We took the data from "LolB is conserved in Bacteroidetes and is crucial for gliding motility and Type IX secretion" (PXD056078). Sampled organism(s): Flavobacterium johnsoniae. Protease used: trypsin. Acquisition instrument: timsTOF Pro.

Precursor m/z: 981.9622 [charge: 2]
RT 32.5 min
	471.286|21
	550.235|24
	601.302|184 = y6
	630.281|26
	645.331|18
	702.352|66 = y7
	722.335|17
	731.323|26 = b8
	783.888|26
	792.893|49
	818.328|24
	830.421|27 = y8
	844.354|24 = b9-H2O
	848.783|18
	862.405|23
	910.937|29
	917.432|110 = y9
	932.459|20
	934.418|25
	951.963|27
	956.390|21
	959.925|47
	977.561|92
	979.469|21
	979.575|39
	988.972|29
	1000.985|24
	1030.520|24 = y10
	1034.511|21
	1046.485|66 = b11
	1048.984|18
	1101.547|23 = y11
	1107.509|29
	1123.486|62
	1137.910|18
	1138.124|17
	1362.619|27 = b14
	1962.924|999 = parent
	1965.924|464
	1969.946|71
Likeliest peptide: TN[+0.9840]GVESAAMAISQTPGSNAR, probability 0.80